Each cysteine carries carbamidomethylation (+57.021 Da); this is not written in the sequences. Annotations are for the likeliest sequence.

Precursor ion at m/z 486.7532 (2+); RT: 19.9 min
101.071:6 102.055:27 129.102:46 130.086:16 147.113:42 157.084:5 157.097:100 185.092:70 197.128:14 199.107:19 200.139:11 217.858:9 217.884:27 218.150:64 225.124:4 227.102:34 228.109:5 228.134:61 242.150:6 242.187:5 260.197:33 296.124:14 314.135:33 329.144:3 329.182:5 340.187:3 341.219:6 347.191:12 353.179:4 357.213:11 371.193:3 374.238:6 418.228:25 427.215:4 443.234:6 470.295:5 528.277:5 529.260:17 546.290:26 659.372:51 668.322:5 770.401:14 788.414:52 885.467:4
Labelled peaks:
147.113 y1 +K
218.150 y2 +A
347.191 y3 +E
418.228 y4 +A
546.290 y5 +Q
659.372 y6 +L
788.414 y7 +E
885.467 y8 +P
443.234 y8++
185.092 b2 +SP
314.135 b3 +E
427.215 b4 +L
129.102 y1-H2O
130.086 y1-NH3
200.139 y2-H2O
329.182 y3-H2O
528.277 y5-H2O
529.260 y5-NH3
770.401 y7-H2O
296.124 b3-H2O
157.097 a2
199.107 internal-PE-CO
227.102 internal-PE
242.150 internal-LQ
329.144 internal-QAE
340.187 internal-PEL
353.179 internal-ELQ-H2O
371.193 internal-ELQ
668.322 internal-PELQAE
101.071 imm(Q)
102.055 imm(E)
Likeliest peptide: SPELQAEAK
Certainty: very strong, 99%
Calculated mass: 971.4924 Da
Error: -0.5 ppm
From protein: Apolipoprotein A-II (APOA2, P02652)
Protein positions: 54-62
Species: Homo sapiens
Residues the ladder does not order: none

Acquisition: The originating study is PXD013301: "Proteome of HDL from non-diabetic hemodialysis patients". The material is from Homo sapiens. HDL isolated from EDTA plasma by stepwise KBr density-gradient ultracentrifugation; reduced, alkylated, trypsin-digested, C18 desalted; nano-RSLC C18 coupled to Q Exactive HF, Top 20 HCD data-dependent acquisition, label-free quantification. Recorded for this sample: material: HDL from plasma; clinical group: healthy control (potential kidney donor). Enzyme used for proteolysis: trypsin.